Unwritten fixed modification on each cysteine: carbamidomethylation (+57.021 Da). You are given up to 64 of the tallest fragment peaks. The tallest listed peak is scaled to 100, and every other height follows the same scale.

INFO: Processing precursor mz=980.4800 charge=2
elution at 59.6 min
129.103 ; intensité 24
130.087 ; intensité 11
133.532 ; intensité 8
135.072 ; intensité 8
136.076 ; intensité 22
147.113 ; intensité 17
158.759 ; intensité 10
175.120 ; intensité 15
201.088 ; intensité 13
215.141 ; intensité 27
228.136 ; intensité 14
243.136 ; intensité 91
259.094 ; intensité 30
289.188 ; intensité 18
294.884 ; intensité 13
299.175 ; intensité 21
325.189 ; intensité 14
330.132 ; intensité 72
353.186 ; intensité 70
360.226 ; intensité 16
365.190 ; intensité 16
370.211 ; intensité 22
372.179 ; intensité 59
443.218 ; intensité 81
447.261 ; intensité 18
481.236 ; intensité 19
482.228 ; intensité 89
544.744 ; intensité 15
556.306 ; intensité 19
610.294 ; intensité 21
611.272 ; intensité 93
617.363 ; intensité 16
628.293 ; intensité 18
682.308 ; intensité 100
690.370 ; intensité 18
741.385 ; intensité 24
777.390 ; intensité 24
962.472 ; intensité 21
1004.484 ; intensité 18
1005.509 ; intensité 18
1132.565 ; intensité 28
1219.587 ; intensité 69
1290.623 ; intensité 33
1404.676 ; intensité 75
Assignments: 147.113 = y1 +K; 289.188 = y3 +AA; 360.226 = y4 +A; 617.363 = y7 +GSL; 1004.484 = y10 +EEE; 1132.565 = y11 +Q; 1219.587 = y12 +S; 610.294 = y12++; 1290.623 = y13 +A; 1404.676 = y14 +N; 243.136 = b2 +LE; 372.179 = b3 +E; 443.218 = b4 +A; 556.306 = b5 +L; 741.385 = b7 +NA; 129.103 = y1-H2O; 130.087 = y1-NH3; 215.141 = a2; 201.088 = internal EA; 228.136 = internal LN; 259.094 = internal EE; 299.175 = internal ALN; 330.132 = internal EEA; 370.211 = internal ALNA
Candidate peptides:
#1 LEEALNASQEEEGSLAAAK | 99%
PTMs: none
Chemical formula: C81H134N22O34
Theoretical neutral mass: 1958.9433 Da
Precursor mass error: +1.1 ppm
Matched intensity: 57%
Bonds covered: 12 of 18
From protein: Cingulin (CGN, Q9P2M7)
Protein positions: 777-795
Observed mass: 1958.945 Da
Stretches of unproven order: L1-E2, G13-L15

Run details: The origin of the sample is Homo sapiens. Fragmentation type: HCD.